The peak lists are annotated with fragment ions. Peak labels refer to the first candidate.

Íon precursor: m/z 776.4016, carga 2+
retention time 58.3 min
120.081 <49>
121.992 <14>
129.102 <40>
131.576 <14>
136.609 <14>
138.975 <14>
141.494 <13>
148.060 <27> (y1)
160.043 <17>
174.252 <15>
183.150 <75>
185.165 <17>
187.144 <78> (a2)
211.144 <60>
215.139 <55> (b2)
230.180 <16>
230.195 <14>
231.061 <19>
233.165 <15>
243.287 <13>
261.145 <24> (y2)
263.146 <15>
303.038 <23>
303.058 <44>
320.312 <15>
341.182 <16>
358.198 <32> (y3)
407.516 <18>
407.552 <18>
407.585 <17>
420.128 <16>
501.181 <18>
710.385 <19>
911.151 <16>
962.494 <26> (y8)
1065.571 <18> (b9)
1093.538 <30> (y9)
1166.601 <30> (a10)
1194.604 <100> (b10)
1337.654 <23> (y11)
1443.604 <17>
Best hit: TILMMGRYVEPIE
Match confidence: 99%
Formula: C69H114N16O20S2 | Calculated monoisotopic mass: 1550.7837 Da | Mass error: +3.2 ppm | Explained intensity: 40% | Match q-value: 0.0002 | Protein match: Elongation factor 2 (EEF2, P13639) | Termini: one end was not made by the enzyme

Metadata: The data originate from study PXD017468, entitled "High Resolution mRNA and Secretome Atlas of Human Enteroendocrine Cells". The material is from Homo sapiens. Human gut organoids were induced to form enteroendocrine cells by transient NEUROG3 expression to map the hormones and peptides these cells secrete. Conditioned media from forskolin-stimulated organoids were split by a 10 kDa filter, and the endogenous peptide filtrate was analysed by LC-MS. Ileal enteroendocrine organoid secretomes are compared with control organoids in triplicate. Conditions of this sample: material: organoid conditioned medium; treatment: forskolin; dose: 10 µM; time: 24 h secretion after 5 days differentiation; extract: 10 kDa filtrate, endogenous peptides. The enzyme used for digestion was trypsin. Which instrument and fragmentation? Q Exactive HF and HCD.